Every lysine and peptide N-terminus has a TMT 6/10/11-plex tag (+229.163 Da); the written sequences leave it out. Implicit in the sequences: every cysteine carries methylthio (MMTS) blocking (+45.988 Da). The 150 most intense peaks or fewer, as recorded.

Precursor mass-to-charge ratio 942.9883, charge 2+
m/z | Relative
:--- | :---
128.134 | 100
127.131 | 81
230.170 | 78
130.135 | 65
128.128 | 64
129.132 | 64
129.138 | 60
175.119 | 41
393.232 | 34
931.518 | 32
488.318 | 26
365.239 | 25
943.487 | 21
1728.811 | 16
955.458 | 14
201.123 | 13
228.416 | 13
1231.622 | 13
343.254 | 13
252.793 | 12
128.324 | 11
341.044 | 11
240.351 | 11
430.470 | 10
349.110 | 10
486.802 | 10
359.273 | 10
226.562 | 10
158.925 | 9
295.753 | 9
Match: YNFNADTNVELSLR
Probability: 0.90
Not ruled out: none in contention
Modifications: only the fixed ones; Molecular formula: C80[13C]4H130N21[15N]O27; Calculated monoisotopic mass: 1883.9580 Da; Precursor mass error: +2.1 ppm; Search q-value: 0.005; Protein: Sorbin and SH3 domain containing 2 (SORBS2, A0A5F9DU28); Position in protein: 1047-1060; Species: Oryctolagus cuniculus; Order not shown by the fragments: N2-F3, N4-D6, T7-E10, L11-L13
Marked peaks:
128.134,reporter ion
127.131,reporter ion
230.170,whole tag
130.135,reporter ion
128.128,reporter ion
129.132,reporter ion
129.138,reporter ion
175.119,y1
393.232,b1
931.518,y8
488.318,y4
365.239,a1
201.123,internal-LS
1231.622,y11

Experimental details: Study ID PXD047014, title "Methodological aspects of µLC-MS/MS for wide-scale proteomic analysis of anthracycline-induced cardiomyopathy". The sample was prepared from Oryctolagus cuniculus. Conditions of this sample: strain: New Zealand White; material: left ventricular myocardium; tmt channels: daunorubicin-treated and saline control, 3 animals each. Peptides were generated by digestion with trypsin. Fragmentation was carried out by HCD, with Q Exactive as the instrument.